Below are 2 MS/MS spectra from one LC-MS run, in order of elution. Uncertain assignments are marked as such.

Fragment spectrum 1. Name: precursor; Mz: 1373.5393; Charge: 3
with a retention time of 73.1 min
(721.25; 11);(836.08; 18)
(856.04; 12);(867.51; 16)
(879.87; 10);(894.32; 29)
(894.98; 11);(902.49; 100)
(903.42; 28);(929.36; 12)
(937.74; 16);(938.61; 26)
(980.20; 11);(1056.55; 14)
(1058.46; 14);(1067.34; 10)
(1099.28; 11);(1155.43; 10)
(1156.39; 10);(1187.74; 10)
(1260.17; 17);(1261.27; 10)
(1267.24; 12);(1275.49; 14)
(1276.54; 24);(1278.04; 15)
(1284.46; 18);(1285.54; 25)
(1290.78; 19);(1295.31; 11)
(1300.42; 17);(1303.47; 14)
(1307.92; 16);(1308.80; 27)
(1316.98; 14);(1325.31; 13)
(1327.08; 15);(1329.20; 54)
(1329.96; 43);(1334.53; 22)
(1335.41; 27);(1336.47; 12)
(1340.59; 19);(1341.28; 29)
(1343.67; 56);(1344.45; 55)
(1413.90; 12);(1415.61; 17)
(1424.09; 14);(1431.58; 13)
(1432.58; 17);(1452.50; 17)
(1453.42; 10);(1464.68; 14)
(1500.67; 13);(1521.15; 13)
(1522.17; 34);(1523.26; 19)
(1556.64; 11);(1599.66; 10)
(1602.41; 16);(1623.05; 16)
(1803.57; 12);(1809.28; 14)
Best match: AASGITNQMSIDELS[Phospho]PC[Carbamidomethyl]EEEAPSS[Phospho]PAEDEHNQNGNLD isolated at M+2, 0.60 / AASGITNQMSIDELS[Phospho]PC[Carbamidomethyl]EEEAPS[Phospho]SPAEDEHNQNGNLD isolated at M+2, 0.10 / AASGITNQMSIDELS[Phospho]PC[Carbamidomethyl]EEEAPSS[Phospho]PAEDEHNQN[Deamidated]GNLD isolated at M+1, 0.05
Assignments for the leading candidate:
(721.25; 11) ?;(836.08; 18) ?
(856.04; 12) ?;(867.51; 16) ?
(879.87; 10) ?;(894.32; 29) ?
(894.98; 11) ?;(902.49; 100) y_16²⁺
(903.42; 28) ?;(929.36; 12) ?
(937.74; 16) ?;(938.61; 26) ?
(980.20; 11) ?;(1056.55; 14) b_11-H2O
(1058.46; 14) ?;(1067.34; 10) y_19²⁺
(1099.28; 11) ?;(1155.43; 10) y_10
(1156.39; 10) ?;(1187.74; 10) ?
(1260.17; 17) y_22²⁺;(1261.27; 10) ?
(1267.24; 12) ?;(1275.49; 14) ?
(1276.54; 24) ?;(1278.04; 15) ?
(1284.46; 18) y_11;(1285.54; 25) ?
(1290.78; 19) ?;(1295.31; 11) ?
(1300.42; 17) ?;(1303.47; 14) ?
(1307.92; 16) ?;(1308.80; 27) ?
(1316.98; 14) ?;(1325.31; 13) ?
(1327.08; 15) ?;(1329.20; 54) ?
(1329.96; 43) ?;(1334.53; 22) ?
(1335.41; 27) ?;(1336.47; 12) ?
(1340.59; 19) precursor-H3PO4³⁺;(1341.28; 29) ?
(1343.67; 56) y_23²⁺;(1344.45; 55) ?
(1413.90; 12) ?;(1415.61; 17) y_25-H3PO4²⁺
(1424.09; 14) ?;(1431.58; 13) b_14
(1432.58; 17) b_27-H3PO4²⁺;(1452.50; 17) y_13
(1453.42; 10) y_13 isotope;(1464.68; 14) y_25²⁺
(1500.67; 13) b_15-H3PO4;(1521.15; 13) ?
(1522.17; 34) y_26²⁺;(1523.26; 19) ?
(1556.64; 11) ?;(1599.66; 10) ?
(1602.41; 16) ?;(1623.05; 16) b_30-H3PO4²⁺
(1803.57; 12) y_16;(1809.28; 14) ?

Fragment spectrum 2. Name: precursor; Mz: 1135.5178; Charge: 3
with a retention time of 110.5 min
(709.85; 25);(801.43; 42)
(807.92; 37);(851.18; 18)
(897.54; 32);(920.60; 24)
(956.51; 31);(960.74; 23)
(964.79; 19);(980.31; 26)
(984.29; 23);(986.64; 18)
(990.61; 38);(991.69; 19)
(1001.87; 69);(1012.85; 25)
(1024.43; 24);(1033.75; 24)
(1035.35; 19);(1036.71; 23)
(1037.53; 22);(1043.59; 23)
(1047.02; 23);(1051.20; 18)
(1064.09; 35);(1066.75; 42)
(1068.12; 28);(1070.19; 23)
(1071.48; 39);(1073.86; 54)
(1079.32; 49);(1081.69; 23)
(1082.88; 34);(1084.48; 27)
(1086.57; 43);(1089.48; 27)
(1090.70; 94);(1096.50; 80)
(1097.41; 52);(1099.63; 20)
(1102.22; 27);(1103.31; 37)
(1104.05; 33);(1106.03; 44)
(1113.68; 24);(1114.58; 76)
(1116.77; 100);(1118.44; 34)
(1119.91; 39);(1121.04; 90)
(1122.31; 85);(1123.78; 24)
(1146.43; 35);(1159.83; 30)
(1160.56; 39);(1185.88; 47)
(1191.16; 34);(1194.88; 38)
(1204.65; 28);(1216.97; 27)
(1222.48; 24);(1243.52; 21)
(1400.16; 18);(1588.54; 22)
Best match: HLSNVS[Phospho]STGSIDMVDS[Phospho]PQLATLADEVSASLAK isolated at M+1, 0.10 / HLSNVSS[Phospho]TGSIDMVDS[Phospho]PQLATLADEVSASLAK isolated at M+1, 0.10 / HLS[Phospho]NVSSTGSIDMVDS[Phospho]PQLATLADEVSASLAK isolated at M+1, 0.10 / HLSNVSSTGS[Phospho]IDMVDS[Phospho]PQLATLADEVSASLAK isolated at M+1, 0.05
Same sequence; the site is what is uncertain.
Assignments for the leading candidate:
(709.85; 25) ?;(801.43; 42) ?
(807.92; 37) y_16²⁺;(851.18; 18) ?
(897.54; 32) ?;(920.60; 24) ?
(956.51; 31) ?;(960.74; 23) ?
(964.79; 19) ?;(980.31; 26) ?
(984.29; 23) ?;(986.64; 18) ?
(990.61; 38) y_10;(991.69; 19) y_10 isotope
(1001.87; 69) ?;(1012.85; 25) ?
(1024.43; 24) ?;(1033.75; 24) ?
(1035.35; 19) ?;(1036.71; 23) ?
(1037.53; 22) ?;(1043.59; 23) ?
(1047.02; 23) ?;(1051.20; 18) ?
(1064.09; 35) ?;(1066.75; 42) ?
(1068.12; 28) ?;(1070.19; 23) ?
(1071.48; 39) ?;(1073.86; 54) ?
(1079.32; 49) ?;(1081.69; 23) ?
(1082.88; 34) ?;(1084.48; 27) ?
(1086.57; 43) ?;(1089.48; 27) ?
(1090.70; 94) ?;(1096.50; 80) ?
(1097.41; 52) ?;(1099.63; 20) ?
(1102.22; 27) b_21-H3PO4²⁺;(1103.31; 37) ?
(1104.05; 33) ?;(1106.03; 44) ?
(1113.68; 24) ?;(1114.58; 76) ?
(1116.77; 100) ?;(1118.44; 34) ?
(1119.91; 39) ?;(1121.04; 90) y_21²⁺
(1122.31; 85) ?;(1123.78; 24) ?
(1146.43; 35) ?;(1159.83; 30) ?
(1160.56; 39) ?;(1185.88; 47) ?
(1191.16; 34) ?;(1194.88; 38) ?
(1204.65; 28) y_12;(1216.97; 27) ?
(1222.48; 24) ?;(1243.52; 21) b_23²⁺
(1400.16; 18) ?;(1588.54; 22) ?

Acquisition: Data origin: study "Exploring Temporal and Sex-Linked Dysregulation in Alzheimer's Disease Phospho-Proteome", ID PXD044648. Species of origin: Mus musculus. Hippocampus lysed in 2% SDS with protease/phosphatase inhibitors, FASP digestion with LysC/trypsin, C18 desalting, TiO2 phosphopeptide enrichment; 300 ng injected, randomized; NanoAcquity UPLC with Orbitrap Elite LC-MS/MS. Sample details: material: hippocampus; time: 9 months of age; extract: TiO2-enriched phosphopeptides. The digesting enzyme was trypsin. The instrument was LTQ Orbitrap Elite, and the fragmentation method was CID. MS2 resolution: low (0.5 m/z tolerance).